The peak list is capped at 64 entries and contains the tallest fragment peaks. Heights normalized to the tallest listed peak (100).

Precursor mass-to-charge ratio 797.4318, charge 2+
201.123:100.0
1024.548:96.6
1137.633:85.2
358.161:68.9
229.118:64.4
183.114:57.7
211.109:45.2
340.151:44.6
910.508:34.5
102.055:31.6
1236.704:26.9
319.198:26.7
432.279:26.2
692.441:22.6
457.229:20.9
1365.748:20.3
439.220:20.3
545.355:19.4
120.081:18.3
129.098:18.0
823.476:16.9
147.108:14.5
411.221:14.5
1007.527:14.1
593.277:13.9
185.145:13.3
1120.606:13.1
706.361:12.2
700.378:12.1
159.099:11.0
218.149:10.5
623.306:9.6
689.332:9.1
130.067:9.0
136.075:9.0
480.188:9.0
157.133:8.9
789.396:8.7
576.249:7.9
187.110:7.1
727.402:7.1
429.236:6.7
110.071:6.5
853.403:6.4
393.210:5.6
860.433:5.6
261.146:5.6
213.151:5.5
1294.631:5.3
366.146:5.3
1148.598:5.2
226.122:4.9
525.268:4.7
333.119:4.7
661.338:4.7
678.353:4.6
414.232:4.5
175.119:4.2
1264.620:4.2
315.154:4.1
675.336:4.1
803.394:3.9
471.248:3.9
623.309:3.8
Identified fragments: 218.149 y2 +AK, 319.198 y3 +T, 432.279 y4 +L, 692.441 y6 +FL, 823.476 y7 +M, 910.508 y8 +S, 1024.548 y9 +N, 1137.633 y10 +I, 1236.704 y11 +V, 1365.748 y12 +E, 229.118 b2 +EV, 358.161 b3 +E, 457.229 b4 +V, 1007.527 y9-NH3, 1120.606 y10-NH3, 211.109 b2-H2O, 340.151 b3-H2O, 439.220 b4-H2O, 102.055 a1, 201.123 a2, 429.236 a4, 366.146 int. SMF, 414.232 int. VINS, 480.188 int. NSMF, 120.081 immonium F
Potential peptides:
- EVEVINSMFLLTAK | 0.99
Precursor mass error: +0.4 ppm; Cleavages seen: 10 of 13; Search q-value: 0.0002; Residues the ladder does not order: E1-V2, F9-L10, A13-K14

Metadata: The proteins underwent trypsin digestion.